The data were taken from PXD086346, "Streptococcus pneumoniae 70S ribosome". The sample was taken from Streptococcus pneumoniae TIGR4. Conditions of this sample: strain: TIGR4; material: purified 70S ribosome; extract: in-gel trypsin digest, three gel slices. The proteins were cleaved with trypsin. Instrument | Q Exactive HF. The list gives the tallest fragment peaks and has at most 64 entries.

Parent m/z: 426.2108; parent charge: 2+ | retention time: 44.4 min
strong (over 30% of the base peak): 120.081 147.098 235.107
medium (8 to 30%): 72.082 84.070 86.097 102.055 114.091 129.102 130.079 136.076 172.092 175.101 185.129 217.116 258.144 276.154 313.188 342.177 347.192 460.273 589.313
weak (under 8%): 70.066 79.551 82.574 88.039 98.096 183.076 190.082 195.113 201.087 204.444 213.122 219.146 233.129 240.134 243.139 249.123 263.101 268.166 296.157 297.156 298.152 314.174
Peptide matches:
1. DFELAEK, 98%
Chemical formula: C38H58N8O14 | Intensity explained: 50% | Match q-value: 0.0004 | Protein's organism: Streptococcus pneumoniae | Neutral mass: 850.407 Da
Fragment ions: 276.15 (y_2); 347.19 (y_3); 460.27 (y_4); 589.31 (y_5); 263.10 (b_2); 129.10 (y_1-H2O); 258.14 (y_2-H2O); 88.04 (a_1); 235.11 (a_2); 183.08 (internal AE-H2O); 201.09 (internal AE); 86.10 (L/I immonium); 102.06 (E immonium); 120.08 (F immonium)